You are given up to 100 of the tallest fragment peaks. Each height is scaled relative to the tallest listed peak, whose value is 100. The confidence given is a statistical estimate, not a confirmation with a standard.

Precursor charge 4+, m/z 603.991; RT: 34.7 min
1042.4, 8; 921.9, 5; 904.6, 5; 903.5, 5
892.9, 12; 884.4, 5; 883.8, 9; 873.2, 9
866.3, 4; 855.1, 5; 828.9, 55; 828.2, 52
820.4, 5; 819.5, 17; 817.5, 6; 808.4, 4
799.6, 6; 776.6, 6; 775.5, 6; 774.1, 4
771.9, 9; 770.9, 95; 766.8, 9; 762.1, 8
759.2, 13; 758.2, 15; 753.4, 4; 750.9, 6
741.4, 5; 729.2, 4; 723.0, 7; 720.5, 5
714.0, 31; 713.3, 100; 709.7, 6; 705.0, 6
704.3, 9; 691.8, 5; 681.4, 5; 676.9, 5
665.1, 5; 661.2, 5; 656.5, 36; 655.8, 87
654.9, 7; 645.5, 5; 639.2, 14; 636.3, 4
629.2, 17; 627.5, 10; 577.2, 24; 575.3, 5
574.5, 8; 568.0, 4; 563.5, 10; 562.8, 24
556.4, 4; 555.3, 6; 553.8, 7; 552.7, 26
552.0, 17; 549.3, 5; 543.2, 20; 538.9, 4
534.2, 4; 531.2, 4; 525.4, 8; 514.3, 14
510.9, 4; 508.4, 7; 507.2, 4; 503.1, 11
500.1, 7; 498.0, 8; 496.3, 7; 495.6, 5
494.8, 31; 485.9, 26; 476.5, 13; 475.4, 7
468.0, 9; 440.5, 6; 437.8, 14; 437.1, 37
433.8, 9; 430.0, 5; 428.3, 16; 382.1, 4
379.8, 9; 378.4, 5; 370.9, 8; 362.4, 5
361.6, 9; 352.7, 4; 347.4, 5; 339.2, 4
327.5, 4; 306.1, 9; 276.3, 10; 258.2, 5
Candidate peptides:
1) SC(cam)HDEEDDDGEEEVKSFEEK | 0.99
Mods: carbamidomethylation on C2; Theoretical neutral mass: 2411.9183 Da; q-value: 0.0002; Source protein: Ryanodine receptor 2 (Ryr2, E9Q401); Location: 3697-3716; Measured neutral mass: 2411.935 Da
Explained peaks: 379.8 b6++, 433.8 y7++, 437.1 b7++, 494.8 b8++, 500.1 b4, 514.3 y13+++, 534.2 y4-H2O, 562.8 y9++, 627.5 y10++, 629.2 b5, 639.2 y5, 655.8 y11++, 704.3 y12-H2O++, 709.7 b12++, 713.3 y12++, 758.2 b6, 770.9 y13++, 828.2 y14++, 873.2 b7, 892.9 y15++

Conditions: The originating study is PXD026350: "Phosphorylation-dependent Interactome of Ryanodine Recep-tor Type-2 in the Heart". Source species: Mus musculus. Sample details: material: heart ventricle lysate. The sample was digested using trypsin. Tandem mass spectra were obtained on LTQ Orbitrap Discovery by means of CID fragmentation. The fragment scans are low resolution (about ±0.5 m/z).